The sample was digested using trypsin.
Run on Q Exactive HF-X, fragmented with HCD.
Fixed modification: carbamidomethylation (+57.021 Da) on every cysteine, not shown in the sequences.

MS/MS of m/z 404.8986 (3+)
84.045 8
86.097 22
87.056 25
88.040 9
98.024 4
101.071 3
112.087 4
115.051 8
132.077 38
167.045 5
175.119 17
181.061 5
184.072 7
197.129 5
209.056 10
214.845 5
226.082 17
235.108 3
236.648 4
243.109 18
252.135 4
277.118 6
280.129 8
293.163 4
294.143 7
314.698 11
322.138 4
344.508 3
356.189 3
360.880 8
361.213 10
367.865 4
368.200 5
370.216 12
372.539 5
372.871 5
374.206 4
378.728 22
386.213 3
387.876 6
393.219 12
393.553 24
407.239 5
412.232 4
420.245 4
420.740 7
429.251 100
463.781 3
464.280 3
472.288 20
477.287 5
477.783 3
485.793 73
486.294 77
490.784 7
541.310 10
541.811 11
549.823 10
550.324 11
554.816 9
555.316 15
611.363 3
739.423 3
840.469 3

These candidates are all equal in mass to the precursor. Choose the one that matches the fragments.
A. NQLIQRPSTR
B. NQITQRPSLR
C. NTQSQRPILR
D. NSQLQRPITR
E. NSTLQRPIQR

B
b and y ion matches: 6 for A, 10 for B, 2 for C, 3 for D and 2 for E.

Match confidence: firm
Peak identities: [(175.12, "y1"), (472.29, "y4"), (236.65, "y4++"), (314.70, "y5++"), (378.73, "y6++"), (429.25, "y7++"), (485.79, "y8++"), (549.82, "y9++"), (243.11, "b2"), (356.19, "b3"), (611.36, "y5-NH3"), (739.42, "y6-NH3"), (370.22, "y6-NH3++"), (840.47, "y7-NH3"), (420.25, "y7-H2O++"), (420.74, "y7-NH3++"), (541.31, "y9-NH3++"), (226.08, "b2-NH3"), (87.06, "a1"), (386.21, "int TQR"), (84.05, "imm(Q-NH3)"), (86.10, "imm(L/I)"), (101.07, "imm(Q)"), (112.09, "imm(R-NH3)"), (486.29, "y8++ 13C"), (541.81, "y9-NH3++ 13C"), (550.32, "y9++ 13C")]